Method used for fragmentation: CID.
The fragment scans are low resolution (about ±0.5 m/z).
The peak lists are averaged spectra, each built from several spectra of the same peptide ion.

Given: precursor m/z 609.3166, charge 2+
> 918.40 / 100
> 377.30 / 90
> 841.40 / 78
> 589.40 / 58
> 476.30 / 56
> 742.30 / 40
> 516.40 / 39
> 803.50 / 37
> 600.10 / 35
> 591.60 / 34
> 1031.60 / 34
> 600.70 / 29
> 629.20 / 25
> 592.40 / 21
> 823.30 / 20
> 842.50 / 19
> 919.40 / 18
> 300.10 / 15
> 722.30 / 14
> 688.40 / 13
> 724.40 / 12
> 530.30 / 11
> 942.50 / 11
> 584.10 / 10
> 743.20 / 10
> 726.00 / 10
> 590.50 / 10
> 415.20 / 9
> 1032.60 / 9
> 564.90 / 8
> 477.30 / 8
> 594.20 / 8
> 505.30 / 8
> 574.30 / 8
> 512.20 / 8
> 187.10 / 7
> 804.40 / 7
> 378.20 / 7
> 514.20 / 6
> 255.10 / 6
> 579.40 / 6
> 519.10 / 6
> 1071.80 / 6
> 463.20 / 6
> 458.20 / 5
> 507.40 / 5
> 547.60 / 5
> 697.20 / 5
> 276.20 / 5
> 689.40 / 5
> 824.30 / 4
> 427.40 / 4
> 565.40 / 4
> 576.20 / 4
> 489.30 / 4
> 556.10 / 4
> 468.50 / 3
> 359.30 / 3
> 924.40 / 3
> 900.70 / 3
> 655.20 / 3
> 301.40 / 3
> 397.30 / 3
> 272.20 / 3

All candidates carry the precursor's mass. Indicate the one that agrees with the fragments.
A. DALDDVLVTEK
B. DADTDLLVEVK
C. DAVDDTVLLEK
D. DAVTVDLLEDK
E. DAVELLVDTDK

Answer: A
Count the b and y ions that match: 18 for A, 4 for B, 7 for C, 4 for D and 6 for E.

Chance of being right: 99%
Assigned peaks: 918.40 y8, 377.30 y3, 841.40 b8, 589.40 y5, 476.30 y4, 742.30 b7, 516.40 y9²⁺, 803.50 y7, 600.10 precursor-H2O²⁺, 1031.60 y9, 629.20 b6, 823.30 b8-H2O, 842.50 b8 isotope, 919.40 y8 isotope, 300.10 b3, 688.40 y6, 724.40 b7-H2O, 530.30 b5, 942.50 b9, 743.20 b7 isotope, 590.50 y5 isotope, 415.20 b4, 1032.60 y9 isotope, 477.30 y4 isotope, 512.20 b5-H2O, 187.10 b2, 804.40 y7 isotope, 378.20 y3 isotope, 458.20 y4-H2O, 276.20 y2, 689.40 y6 isotope, 824.30 b8-H2O isotope, 359.30 y3-H2O, 924.40 b9-H2O, 397.30 b4-H2O, 272.20 a3